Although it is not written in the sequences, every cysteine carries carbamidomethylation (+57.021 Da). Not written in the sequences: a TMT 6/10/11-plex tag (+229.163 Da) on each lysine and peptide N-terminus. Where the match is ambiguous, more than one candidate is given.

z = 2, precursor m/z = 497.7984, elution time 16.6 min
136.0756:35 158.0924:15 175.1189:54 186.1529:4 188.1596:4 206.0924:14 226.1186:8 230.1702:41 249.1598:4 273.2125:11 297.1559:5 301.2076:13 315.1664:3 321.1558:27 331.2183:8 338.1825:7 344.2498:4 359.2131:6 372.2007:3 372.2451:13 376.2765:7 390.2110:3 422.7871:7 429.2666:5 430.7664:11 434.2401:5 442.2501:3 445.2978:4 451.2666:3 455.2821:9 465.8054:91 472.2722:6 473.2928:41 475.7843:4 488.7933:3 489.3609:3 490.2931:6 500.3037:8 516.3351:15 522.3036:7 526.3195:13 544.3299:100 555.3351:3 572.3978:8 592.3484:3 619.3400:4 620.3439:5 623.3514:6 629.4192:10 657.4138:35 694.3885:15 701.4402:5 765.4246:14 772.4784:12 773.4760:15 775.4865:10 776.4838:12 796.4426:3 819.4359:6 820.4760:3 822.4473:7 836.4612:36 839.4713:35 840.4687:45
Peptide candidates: {"AATAIYR": "almost certain, 99%"}
Modifications: only the fixed ones
Theoretical neutral mass: 993.5810 Da
Precursor mass error: +1.2 ppm
Bond coverage: 6 of 6
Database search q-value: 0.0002
Protein match: RALY heterogeneous nuclear ribonucleoprotein (Raly, E9PTI6)
Location: 104-110
Neutral mass: 993.582 Da
Ions assigned:
mz,ion
136.0756,imm Y
158.0924,y1-NH3
175.1189,y1
230.1702,intact tag
273.2125,a1
301.2076,b1
321.1558,y2-NH3
338.1825,y2
344.2498,a2
372.2451,b2
434.2401,y3-NH3
445.2978,a3
451.2666,y3
455.2821,b3-H2O
473.2928,b3
488.7933,parent-H2O++
516.3351,a4
522.3036,y4
526.3195,b4-H2O
544.3299,b4
623.3514,y5
629.4192,a5
657.4138,b5
694.3885,y6
820.4760,b6

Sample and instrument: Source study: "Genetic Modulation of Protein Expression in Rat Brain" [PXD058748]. The sample derives from Rattus norvegicus. Recorded for this sample: material: whole brain. Protease used: trypsin. Run on Orbitrap Fusion, fragmented with HCD.